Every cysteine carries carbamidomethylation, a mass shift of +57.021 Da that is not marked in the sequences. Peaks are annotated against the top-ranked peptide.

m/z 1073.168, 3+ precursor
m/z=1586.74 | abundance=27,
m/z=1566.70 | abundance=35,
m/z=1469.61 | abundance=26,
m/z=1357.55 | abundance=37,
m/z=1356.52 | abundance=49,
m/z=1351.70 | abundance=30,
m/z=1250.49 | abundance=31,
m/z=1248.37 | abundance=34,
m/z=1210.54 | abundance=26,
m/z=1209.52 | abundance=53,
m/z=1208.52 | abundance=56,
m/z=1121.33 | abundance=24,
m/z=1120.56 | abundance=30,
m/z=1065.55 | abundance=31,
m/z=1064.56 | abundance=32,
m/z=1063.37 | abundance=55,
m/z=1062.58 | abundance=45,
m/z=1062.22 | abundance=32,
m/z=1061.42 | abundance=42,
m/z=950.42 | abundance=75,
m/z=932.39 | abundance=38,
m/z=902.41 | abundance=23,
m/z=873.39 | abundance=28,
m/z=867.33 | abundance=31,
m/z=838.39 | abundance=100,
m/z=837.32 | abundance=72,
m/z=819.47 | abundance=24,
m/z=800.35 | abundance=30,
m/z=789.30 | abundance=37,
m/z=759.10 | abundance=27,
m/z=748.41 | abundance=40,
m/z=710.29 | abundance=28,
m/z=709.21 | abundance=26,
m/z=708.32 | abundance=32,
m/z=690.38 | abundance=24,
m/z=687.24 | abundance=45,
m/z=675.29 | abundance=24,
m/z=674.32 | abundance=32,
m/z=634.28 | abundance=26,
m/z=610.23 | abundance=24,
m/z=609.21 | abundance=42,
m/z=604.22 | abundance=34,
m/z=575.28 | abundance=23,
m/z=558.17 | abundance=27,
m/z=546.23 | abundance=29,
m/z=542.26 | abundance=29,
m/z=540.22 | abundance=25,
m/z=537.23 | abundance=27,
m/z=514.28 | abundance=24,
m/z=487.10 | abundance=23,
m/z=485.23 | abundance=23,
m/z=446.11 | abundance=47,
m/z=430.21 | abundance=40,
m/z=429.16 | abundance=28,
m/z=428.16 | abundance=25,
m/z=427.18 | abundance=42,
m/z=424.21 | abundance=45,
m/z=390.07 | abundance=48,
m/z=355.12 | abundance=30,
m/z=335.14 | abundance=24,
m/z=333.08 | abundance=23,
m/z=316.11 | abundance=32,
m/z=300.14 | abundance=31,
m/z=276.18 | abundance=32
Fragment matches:
y2 276.18
b4-H2O 335.14
b8 2+ 355.12
b5 424.21
y4-NH3 429.16
y4 446.11
y5-NH3 558.17
y5 575.28
b7 609.21
b8 708.32
y7-H2O 800.35
b9 837.32
y8 932.39
b10 950.42
y9 1061.42
y9 13C 1062.22
b11 1063.37
b11 13C 1064.56
b12 1120.56
y10 1208.52
y10 13C 1209.52
Interpretation: GHSAAGQVEILGEENQELFFENQDEAVEK [99%]
PTMs: none | Intensity explained: 38% | Cleavages seen: 13 of 28 | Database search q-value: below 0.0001 | Protein match: Glycosyl transferase, group 1 (Tery_2524, Q111U5) | Taxon: Trichodesmium erythraeum | Residues the ladder does not order: G1-A5, G6-Q7, E13-F19, N22-D24, A26-V27, E28-K29

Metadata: Derived from Trichodesmium erythraeum IMS101. Conditions of this sample: strain: IMS101. Proteolysis: trypsin. Instrument used: Orbitrap Fusion. MS2 resolution: low (0.5 m/z tolerance).